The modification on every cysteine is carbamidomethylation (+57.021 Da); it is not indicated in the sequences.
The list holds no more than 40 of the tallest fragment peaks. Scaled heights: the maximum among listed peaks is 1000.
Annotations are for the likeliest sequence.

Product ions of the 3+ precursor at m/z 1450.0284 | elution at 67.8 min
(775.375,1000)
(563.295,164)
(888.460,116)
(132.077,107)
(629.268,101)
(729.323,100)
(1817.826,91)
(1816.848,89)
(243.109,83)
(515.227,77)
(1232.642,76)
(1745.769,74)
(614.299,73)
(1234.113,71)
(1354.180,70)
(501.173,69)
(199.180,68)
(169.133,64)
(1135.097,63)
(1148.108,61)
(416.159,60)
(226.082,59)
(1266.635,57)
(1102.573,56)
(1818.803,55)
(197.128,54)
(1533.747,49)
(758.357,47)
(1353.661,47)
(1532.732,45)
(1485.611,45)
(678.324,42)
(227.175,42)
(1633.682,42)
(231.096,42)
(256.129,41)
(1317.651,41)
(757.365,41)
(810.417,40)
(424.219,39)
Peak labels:
- y4, 563.295
- y5, 678.324
- y6, 775.375
- y7, 888.460
- y23²⁺, 1266.635
- b2, 227.175
- b15, 1816.848
- y6-H2O, 757.365
- a2, 199.180
- int(TE), 231.096
- int(PGT), 256.129
- int(PGTC), 416.159
- int(PDCQ), 501.173
- int(PGTCV), 515.227
- int(PGTCVV), 614.299
- int(PDCQK), 629.268
First choice: LITEENEEEHNFFLAPGTCVVDTGITNSQTLIPDCQKK
Probability correct: 60%
Could also be: none close

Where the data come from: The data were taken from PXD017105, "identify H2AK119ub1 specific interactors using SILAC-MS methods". Sample species: Homo sapiens. Sample conditions: strain: HEK293T; material: nuclear extract pull-down; extract: mononucleosome pull-down, in-gel digest; bait: H2AK119ub1 mononucleosome and unmodified H2A mononucleosome mixed. Peptides were produced with trypsin as the protease. Instrument and fragmentation method: Q Exactive, HCD.